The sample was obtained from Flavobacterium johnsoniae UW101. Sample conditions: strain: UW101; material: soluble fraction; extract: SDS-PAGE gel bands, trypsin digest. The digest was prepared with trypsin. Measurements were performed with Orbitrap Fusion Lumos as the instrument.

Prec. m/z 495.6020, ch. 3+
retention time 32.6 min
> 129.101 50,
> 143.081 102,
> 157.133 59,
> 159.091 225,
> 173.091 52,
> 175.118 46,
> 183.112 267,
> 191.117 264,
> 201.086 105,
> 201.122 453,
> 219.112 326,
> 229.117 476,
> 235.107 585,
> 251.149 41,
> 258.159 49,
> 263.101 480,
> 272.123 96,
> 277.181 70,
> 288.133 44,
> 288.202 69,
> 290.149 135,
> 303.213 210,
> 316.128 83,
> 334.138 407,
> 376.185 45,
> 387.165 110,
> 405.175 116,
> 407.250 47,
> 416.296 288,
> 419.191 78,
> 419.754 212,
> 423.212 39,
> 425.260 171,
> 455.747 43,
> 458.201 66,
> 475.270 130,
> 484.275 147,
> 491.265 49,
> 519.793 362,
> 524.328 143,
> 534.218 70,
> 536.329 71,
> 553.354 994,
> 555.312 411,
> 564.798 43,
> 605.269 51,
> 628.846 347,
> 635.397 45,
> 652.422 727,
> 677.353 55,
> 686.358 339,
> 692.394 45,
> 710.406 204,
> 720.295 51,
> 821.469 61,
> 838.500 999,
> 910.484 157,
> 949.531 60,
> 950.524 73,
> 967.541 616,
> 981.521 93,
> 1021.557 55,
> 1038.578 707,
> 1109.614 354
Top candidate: IDFAAEWVHLRK
Confidence: 99%
Mods: none; Molecular formula: C70H105N19O17; Matched intensity: 88%; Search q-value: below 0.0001; Protein: Phosphomannomutase (Fjoh_4504, A5FBA9); Location: 415-426; Species: Flavobacterium johnsoniae; Measured neutral mass: 1483.784 Da
Peak assignments: 129.101 -> y_1-18 | 143.081 -> internal-AA | 159.091 -> imm(W) | 173.091 -> internal-AE-28 | 191.117 -> internal-FA-28 | 201.086 -> internal-AE | 201.122 -> a_2 | 219.112 -> internal-FA | 229.117 -> b_2 | 235.107 -> internal-DF-28 | 251.149 -> internal-HL | 263.101 -> internal-DF | 272.123 -> internal-AAE | 277.181 -> y_4^2+ | 288.133 -> internal-EW-28 | 290.149 -> internal-FAA | 303.213 -> y_2 | 316.128 -> internal-EW | 334.138 -> internal-DFA | 376.185 -> b_3 | 387.165 -> internal-AEW | 405.175 -> internal-DFAA | 407.250 -> internal-HLR | 416.296 -> y_3 | 419.191 -> internal-FAAE | 419.754 -> y_6^2+ | 423.212 -> internal-WVH | 458.201 -> internal-AAEW | 475.270 -> y_7-18^2+ | 484.275 -> y_7^2+ | 519.793 -> y_8^2+ | 536.329 -> y_4-17 | 553.354 -> y_4 | 555.312 -> y_9^2+ | 628.846 -> y_10^2+ | 635.397 -> y_5-17 | 652.422 -> y_5 | 677.353 -> y_11-18^2+ | 686.358 -> y_11^2+ | 821.469 -> y_6-17 | 838.500 -> y_6 | 949.531 -> y_7-18 | 950.524 -> y_7-17 | 967.541 -> y_7 | 1021.557 -> y_8-17 | 1038.578 -> y_8 | 1109.614 -> y_9